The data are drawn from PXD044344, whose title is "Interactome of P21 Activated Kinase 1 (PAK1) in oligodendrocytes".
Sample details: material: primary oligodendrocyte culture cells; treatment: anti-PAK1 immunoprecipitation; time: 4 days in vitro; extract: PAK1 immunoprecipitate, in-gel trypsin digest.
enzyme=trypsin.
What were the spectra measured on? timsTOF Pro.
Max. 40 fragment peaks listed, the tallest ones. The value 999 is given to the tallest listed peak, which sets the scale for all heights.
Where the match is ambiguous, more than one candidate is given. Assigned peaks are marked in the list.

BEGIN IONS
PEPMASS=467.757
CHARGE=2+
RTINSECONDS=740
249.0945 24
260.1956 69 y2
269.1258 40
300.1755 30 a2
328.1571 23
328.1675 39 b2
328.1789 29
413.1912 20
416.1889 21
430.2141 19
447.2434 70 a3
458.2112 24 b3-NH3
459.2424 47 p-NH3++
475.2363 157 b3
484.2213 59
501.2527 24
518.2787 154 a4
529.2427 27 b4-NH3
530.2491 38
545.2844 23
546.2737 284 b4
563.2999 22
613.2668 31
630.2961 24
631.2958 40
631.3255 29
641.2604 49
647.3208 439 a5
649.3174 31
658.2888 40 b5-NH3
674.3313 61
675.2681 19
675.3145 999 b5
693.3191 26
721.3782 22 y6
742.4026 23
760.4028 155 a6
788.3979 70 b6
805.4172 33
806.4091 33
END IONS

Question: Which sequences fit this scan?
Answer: (cam)-RNFAELK, 85%

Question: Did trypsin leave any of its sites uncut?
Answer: After R1; 1 in total.

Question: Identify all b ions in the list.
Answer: b2, b3, b4, b5 and b6.

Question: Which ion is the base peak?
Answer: For m/z 675.3145, the assignment is b5: the first 5 residues (RNFAE), charge 1+.